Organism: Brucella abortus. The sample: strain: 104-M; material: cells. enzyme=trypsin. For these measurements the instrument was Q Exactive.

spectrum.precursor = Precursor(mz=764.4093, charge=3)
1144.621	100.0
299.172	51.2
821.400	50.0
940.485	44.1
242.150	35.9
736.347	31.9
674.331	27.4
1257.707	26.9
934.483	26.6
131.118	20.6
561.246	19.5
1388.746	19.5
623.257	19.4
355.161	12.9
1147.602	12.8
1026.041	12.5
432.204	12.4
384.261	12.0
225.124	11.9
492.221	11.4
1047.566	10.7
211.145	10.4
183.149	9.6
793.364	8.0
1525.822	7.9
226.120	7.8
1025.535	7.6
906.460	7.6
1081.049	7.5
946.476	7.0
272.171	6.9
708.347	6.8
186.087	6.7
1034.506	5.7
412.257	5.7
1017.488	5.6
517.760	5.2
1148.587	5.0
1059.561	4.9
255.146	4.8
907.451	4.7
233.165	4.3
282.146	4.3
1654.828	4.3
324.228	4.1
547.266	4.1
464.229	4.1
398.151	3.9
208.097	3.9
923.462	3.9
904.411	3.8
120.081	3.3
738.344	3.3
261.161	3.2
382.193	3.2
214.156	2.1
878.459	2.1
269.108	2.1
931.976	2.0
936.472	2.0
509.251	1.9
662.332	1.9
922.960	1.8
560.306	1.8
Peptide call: IQGIPQEHMLPLLFIEC[Carbamidomethyl]PR
Estimated confidence: 99%
Elemental formula: C104H167N27O27S2
Monoisotopic mass: 2290.1966 Da
Backbone bonds with an ion: 13 of 18
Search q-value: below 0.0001
Peak labels: {"1144.62": "y9", "299.17": "b3", "821.40": "y6", "940.49": "y15(2+)", "242.15": "b2", "736.35": "int(PQEHML)", "674.33": "y5", "1257.71": "y10", "934.48": "y7", "561.25": "y4", "1388.75": "y11", "355.16": "int(PQE)", "1147.60": "b10", "1026.04": "y17(2+) isotope", "432.20": "y3", "384.26": "a4", "225.12": "b2-NH3", "492.22": "int(PQEH)", "1047.57": "y8", "211.15": "int(IP)", "183.15": "int(IP-CO)", "226.12": "int(PQ)", "1025.54": "y17(2+)", "1081.05": "y18-NH3(2+)", "272.17": "y2", "186.09": "int(QG)", "1034.51": "b9", "412.26": "b4", "1017.49": "b9-NH3", "517.76": "b9(2+)", "255.15": "y2-NH3", "233.17": "int(LF-CO)", "282.15": "b3-NH3", "324.23": "int(LPL)", "398.15": "int(EHM)", "120.08": "imm. F", "261.16": "int(LF)", "382.19": "int(HML)", "214.16": "a2", "269.11": "int(HM)", "931.98": "y15-NH3(2+)", "509.25": "b9-NH3(2+)"}